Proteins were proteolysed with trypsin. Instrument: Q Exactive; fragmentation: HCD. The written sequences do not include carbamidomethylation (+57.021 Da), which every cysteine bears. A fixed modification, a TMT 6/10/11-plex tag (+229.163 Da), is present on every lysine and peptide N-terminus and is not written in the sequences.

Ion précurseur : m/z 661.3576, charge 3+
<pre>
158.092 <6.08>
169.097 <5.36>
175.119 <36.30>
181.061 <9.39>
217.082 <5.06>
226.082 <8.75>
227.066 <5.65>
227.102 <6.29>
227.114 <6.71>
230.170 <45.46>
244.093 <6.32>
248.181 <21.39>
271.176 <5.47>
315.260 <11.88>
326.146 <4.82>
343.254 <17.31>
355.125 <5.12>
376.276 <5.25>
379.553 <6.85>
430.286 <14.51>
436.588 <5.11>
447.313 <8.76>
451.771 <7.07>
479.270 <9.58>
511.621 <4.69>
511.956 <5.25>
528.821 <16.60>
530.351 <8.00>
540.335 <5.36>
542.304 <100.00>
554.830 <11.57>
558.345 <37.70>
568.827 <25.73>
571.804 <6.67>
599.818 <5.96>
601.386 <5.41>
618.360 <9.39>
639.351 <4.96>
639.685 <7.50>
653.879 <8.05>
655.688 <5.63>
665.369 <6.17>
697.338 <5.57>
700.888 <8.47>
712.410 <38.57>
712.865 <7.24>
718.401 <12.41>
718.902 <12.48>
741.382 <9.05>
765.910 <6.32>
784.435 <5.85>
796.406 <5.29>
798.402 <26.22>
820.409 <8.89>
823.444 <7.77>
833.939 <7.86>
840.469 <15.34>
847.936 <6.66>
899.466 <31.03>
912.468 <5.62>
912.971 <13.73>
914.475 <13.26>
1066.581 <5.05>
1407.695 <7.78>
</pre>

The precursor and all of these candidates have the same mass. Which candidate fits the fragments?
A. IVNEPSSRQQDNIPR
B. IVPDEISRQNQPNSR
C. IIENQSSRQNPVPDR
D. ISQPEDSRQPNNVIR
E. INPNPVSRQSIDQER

D, namely ISQPEDSRQPNNVIR. Matches among the b and y ions: 3 for A, 3 for B, 3 for C, 16 for D and 5 for E.

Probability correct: 99%
Marked peaks: 158.092 is y1-NH3 | 175.119 is y1 | 227.102 is PE internal | 230.170 is whole tag | 271.176 is y2-NH3 | 315.260 is a1 | 326.146 is PNN internal | 343.254 is b1 | 430.286 is b2 | 530.351 is a3 | 540.335 is b3-H2O | 542.304 is y9++ | 558.345 is b3 | 571.804 is b8++ | 599.818 is y10++ | 655.688 is precursor-NH3+++ | 712.410 is y6 | 712.865 is y12++ | 741.382 is b11++ | 784.435 is b5 | 798.402 is b12++ | 820.409 is y14++ | 823.444 is y7-NH3 | 840.469 is y7 | 847.936 is b13++ | 899.466 is b6 | 1066.581 is y9-NH3 | 1407.695 is y12-NH3